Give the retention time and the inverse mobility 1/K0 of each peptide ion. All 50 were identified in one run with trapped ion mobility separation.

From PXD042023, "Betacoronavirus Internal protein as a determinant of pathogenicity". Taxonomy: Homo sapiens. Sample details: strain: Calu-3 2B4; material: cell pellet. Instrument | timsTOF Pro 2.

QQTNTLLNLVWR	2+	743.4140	47.5	1.039
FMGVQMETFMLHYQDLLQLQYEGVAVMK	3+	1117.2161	55.4	1.148
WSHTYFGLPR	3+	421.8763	32.2	0.766
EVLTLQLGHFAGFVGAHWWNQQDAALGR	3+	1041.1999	50.6	1.210
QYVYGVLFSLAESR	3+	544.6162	49.7	0.857
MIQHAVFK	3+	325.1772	15.4	0.705
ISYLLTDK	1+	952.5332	40.6	1.227
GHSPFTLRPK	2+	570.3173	14.2	0.898
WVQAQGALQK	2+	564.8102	20.7	0.883
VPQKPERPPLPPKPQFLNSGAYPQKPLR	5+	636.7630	30.8	0.959
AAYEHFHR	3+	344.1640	8.3	0.669
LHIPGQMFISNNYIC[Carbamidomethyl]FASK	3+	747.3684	45.5	0.924
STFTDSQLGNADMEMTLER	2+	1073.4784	41.0	1.215
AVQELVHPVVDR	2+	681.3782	25.4	0.977
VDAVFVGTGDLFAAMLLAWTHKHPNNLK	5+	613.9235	53.6	0.909
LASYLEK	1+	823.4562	31.0	1.098
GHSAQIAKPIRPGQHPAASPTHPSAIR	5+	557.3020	14.5	0.904
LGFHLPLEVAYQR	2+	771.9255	42.7	1.079
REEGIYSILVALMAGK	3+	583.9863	54.4	0.903
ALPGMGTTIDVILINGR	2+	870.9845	49.5	1.205
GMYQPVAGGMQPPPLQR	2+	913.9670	36.7	1.115
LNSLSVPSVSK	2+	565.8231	30.8	0.900
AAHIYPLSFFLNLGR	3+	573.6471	51.6	0.908
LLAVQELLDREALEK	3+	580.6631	44.0	0.848
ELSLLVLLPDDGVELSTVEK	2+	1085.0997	54.8	1.260
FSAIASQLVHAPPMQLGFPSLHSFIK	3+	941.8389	49.9	1.144
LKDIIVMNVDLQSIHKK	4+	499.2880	35.0	0.792
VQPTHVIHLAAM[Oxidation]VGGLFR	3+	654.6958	40.3	0.964
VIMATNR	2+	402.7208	12.0	0.764
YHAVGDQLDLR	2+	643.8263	23.7	0.967
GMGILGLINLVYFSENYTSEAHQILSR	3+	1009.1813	58.2	1.058
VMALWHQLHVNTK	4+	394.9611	30.3	0.764
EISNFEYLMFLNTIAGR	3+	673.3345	54.6	0.939
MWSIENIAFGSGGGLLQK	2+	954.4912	51.1	1.165
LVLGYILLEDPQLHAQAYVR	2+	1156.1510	49.1	1.376
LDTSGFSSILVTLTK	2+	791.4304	52.4	1.074
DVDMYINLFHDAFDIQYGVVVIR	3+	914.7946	57.3	1.134
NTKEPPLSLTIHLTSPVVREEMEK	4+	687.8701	38.2	0.986
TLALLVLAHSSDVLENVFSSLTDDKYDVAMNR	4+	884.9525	57.8	0.970
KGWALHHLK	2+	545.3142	9.3	0.877
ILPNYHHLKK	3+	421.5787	11.4	0.724
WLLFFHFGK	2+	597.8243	49.1	0.946
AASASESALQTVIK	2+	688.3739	31.1	0.974
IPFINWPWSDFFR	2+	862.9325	58.0	1.109
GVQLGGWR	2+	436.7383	27.0	0.775
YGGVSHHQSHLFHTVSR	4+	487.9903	11.9	0.820
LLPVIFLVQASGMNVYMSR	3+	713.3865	56.8	0.999
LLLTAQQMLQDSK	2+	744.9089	39.6	1.049
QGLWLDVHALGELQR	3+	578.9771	45.2	0.864
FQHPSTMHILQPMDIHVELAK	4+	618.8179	38.8	0.940